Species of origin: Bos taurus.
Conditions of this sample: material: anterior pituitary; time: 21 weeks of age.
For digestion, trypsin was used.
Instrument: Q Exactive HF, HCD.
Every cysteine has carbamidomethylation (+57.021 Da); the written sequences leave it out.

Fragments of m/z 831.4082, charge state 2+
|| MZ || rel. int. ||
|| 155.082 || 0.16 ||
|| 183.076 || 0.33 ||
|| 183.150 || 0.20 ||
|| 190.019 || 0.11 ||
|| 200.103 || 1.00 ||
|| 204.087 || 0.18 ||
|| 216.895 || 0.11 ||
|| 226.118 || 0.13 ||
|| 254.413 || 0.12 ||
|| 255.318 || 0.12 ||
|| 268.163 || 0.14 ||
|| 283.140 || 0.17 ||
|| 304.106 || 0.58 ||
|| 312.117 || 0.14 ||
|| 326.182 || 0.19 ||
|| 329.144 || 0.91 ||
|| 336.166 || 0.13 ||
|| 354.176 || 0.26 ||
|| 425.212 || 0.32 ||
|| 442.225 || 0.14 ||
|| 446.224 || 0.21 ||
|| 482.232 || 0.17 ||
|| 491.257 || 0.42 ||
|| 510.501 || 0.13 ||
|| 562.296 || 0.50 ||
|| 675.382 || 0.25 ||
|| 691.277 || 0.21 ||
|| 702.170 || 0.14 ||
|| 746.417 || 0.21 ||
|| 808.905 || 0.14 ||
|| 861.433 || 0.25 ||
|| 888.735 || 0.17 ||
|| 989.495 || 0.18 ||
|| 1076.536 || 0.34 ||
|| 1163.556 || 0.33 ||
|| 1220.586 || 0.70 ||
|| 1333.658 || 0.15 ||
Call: AQELGSSQDALASTQR [0.99]
PTMs: none; Matched intensity: 61%; Neutral mass: 1660.802 Da
Assignments: 491.26 (y4), 562.30 (y5), 675.38 (y6), 746.42 (y7), 861.43 (y8), 989.50 (y9), 1076.54 (y10), 1163.56 (y11), 1220.59 (y12), 1333.66 (y13), 200.10 (b2), 329.14 (b3), 442.23 (b4), 183.08 (b2-NH3), 312.12 (b3-NH3), 482.23 (b5-NH3)